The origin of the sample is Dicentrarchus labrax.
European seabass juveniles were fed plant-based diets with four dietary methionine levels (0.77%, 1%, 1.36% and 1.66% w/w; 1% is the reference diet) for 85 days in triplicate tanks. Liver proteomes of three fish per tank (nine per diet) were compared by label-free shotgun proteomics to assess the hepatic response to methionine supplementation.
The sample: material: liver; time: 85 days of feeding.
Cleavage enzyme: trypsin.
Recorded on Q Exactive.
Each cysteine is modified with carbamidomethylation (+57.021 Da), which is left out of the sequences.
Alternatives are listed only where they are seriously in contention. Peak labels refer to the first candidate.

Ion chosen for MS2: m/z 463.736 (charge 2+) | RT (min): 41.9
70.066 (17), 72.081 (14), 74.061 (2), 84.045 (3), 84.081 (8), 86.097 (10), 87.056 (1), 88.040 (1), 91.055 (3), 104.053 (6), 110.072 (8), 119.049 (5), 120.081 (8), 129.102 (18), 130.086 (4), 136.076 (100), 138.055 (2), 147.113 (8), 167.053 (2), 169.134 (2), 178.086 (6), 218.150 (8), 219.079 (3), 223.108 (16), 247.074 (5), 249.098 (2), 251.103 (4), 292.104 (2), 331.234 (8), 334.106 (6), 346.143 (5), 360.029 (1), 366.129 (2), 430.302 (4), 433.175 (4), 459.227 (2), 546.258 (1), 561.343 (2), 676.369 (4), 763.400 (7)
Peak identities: 147.113 -> y(1) +K; 218.150 -> y(2) +A; 331.234 -> y(3) +L; 430.302 -> y(4) +V; 561.343 -> y(5) +M; 676.369 -> y(6) +D; 763.400 -> y(7) +S; 251.103 -> b(2) +YS; 366.129 -> b(3) +D; 129.102 -> y(1)-H2O; 130.086 -> y(1)-NH3; 223.108 -> a(2); 219.079 -> int. DM-CO; 247.074 -> int. DM; 334.106 -> int. SDM; 346.143 -> int. DMV; 433.175 -> int. SDMV; 459.227 -> int. DMVL; 72.081 -> immonium V; 84.081 -> immonium K-NH3; 86.097 -> immonium L/I; 88.040 -> immonium D; 104.053 -> immonium M; 136.076 -> immonium Y
Proposed sequence: YSDMVLAK
Chance of being right: 99%
Mods: none
Formula: C41H67N9O13S
Explained intensity: 79%
Precursor neutral mass: 925.457 Da